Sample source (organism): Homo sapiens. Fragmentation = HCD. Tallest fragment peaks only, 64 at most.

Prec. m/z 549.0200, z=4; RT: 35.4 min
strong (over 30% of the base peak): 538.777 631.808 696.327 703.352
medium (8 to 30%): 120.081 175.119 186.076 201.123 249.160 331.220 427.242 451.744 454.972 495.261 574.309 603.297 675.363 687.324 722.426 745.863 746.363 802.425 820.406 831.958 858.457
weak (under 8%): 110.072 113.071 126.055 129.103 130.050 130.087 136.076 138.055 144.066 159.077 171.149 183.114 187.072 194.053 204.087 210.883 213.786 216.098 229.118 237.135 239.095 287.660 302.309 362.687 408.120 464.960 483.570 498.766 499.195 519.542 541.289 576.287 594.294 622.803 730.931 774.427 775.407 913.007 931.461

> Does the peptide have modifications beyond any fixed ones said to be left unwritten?
Modifications to report: none.

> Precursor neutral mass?
In daltons, 2192.051, from (m/z − 1.00728) × 4.

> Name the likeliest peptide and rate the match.
RQAAFEVEGESSGAGLSADRR
Chance of being right: 0.99

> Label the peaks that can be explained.
y1+ 175.119, y2+ 331.220, y7+ 774.427, y9++ 451.744, y10++ 495.261, y11++ 538.777, y12++ 603.297, y13++ 631.808, y14++ 696.327, y15++ 745.863, b4+ 427.242, b5+ 574.309, b5++ 287.660, b6+ 703.352, b7+ 802.425, b8+ 931.461, y12-H2O++ 594.294, y13-H2O++ 622.803, y14-H2O++ 687.324, SA internal 159.077, LS-H2O internal 183.114, EG internal 187.072, LS internal 201.123, SGA internal 216.098, EV internal 229.118, imm F 120.081, y15++ 13C 746.363

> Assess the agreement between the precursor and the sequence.
The error is -2.8 ppm relative to the theoretical m/z of 549.0215.

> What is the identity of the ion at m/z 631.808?
m/z 631.808 is labelled y13++, which refers to the last 13 residues (GESSGAGLSADRR), charge 2+.

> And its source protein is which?
Engulfment and cell motility protein 3 (ELMO3, Q96BJ8), residues 316 to 336.

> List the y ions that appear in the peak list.
y1, y2, y7, y9, y10, y11, y12, y13, y14 and y15.